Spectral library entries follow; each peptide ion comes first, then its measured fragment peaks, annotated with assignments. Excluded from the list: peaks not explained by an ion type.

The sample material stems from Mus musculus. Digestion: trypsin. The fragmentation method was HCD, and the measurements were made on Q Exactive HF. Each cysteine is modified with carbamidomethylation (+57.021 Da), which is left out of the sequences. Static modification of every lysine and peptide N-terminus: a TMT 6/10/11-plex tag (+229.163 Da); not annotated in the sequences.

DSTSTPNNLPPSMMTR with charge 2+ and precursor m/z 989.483
158.092 7 y1-NH3+
175.119 48 y1+
212.103 11 int. PN
230.170 100 cleaved tag
326.146 23 int. PNN
345.197 53 b1+
390.180 8 y3-NH3+
404.234 11 a2+
413.185 10 int. PPSM
432.229 29 b2+
439.230 7 int. PNNL
505.282 21 a3+
533.276 35 b3+
544.226 8 int. PPSMM
592.314 20 a4+
620.309 64 b4+
693.362 30 a5+
703.347 10 b5-H2O+
721.357 51 b5+
722.332 8 y6+
802.358 53 y7-NH3+
819.385 80 y7+
1018.503 8 a8+
1046.497 33 b8+
1257.610 35 y11+
1633.764 10 y15+
How sure: firm, 99%

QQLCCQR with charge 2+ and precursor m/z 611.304
133.043 50 imm. C(cam)
157.108 4 y1-H2O+
158.092 30 y1-NH3+
175.119 84 y1+
230.170 100 cleaved tag
286.151 14 y2-NH3+
303.177 13 y2+
330.234 29 a1+
358.228 56 b1+
402.180 6 int. QLC
446.181 15 y3-NH3+
449.127 5 int. CCQ
458.295 7 a2+
486.287 99 b2+
571.377 15 a3+
599.372 38 b3+
606.211 7 y4-NH3+
623.238 12 y4+
731.407 13 a4+
736.322 14 y5+
759.402 26 b4+
847.354 6 y6-NH3+
864.379 14 y6+
How sure: firm, 99%

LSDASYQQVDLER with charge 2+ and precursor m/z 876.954
136.076 25 imm. Y
158.093 5 y1-NH3+
175.119 56 y1+
230.170 100 cleaved tag
287.135 5 y2-NH3+
304.162 4 y2+
315.259 17 a1+
343.254 18 b1+
417.245 58 y3+
545.314 27 b3+
616.352 7 b4+
703.383 20 b5+
848.439 6 b6-H2O+
866.445 12 b6+
994.503 12 b7+
1208.589 18 y10+
1410.640 4 y12+
How sure: firm, 99%